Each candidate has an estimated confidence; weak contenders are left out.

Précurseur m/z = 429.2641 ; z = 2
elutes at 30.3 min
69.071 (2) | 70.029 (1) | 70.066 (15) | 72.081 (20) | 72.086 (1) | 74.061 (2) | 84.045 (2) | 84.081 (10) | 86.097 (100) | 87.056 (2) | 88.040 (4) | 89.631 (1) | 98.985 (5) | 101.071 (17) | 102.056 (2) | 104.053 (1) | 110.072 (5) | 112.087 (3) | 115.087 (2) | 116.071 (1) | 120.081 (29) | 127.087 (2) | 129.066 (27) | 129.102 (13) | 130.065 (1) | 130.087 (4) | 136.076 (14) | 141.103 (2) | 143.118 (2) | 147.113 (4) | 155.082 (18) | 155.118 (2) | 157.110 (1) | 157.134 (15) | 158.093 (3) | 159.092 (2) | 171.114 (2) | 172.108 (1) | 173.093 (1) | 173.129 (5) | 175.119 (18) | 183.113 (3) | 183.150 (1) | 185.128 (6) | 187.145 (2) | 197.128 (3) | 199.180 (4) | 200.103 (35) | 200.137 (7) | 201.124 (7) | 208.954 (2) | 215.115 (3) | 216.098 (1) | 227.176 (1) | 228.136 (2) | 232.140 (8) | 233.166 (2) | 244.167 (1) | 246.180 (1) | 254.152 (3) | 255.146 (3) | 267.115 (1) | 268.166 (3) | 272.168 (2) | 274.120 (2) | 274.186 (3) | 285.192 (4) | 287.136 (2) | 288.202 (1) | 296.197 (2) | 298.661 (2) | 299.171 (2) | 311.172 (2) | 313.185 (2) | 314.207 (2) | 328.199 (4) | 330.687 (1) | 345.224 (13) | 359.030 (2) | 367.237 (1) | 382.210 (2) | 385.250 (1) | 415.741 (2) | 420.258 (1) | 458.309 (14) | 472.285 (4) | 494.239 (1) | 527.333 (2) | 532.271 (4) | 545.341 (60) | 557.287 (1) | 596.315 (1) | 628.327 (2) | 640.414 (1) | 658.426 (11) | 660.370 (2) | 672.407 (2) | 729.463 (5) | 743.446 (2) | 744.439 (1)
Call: GAALSLLGR (99%)
Mods: none; Elemental formula: C37H68N12O11; Share of listed intensity explained: 61%; Backbone bonds with an ion: 7 of 8; Stretches of unproven order: G1-A2
Peak identities: 175.119 (y1), 232.140 (y2), 345.224 (y3), 458.309 (y4), 545.341 (y5), 658.426 (y6), 729.463 (y7), 129.066 (b2), 200.103 (b3), 313.185 (b4), 157.110 (y1-18), 158.093 (y1-17), 215.115 (y2-17), 328.199 (y3-17), 527.333 (y5-18), 640.414 (y6-18), 382.210 (b5-18), 101.071 (a2), 172.108 (a3), 285.192 (a4), 420.258 (parent-18^2), 143.118 (LG-28 internal), 157.134 (AL-28 internal), 171.114 (LG internal), 173.129 (LS-28 internal), 183.113 (LS-18 internal), 185.128 (AL internal), 199.180 (LL-28 internal), 201.124 (LS internal), 227.176 (LL internal), 296.197 (LSL-18 internal), 314.207 (LSL internal), 86.097 (immonium L/I), 112.087 (immonium R-17)

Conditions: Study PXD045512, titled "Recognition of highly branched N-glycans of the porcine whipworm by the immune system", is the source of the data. The sample is from Trichuris suis. The study characterises N-glycans of the porcine whipworm Trichuris suis and tests their recognition by lectins, C-reactive protein and infected pig sera using a natural glycan microarray. The deposited LC-MS/MS run is a proteomic identification of a selected SDS-PAGE gel band from worm material. The protein sample was treated with trypsin for digestion. Data were collected on Q Exactive.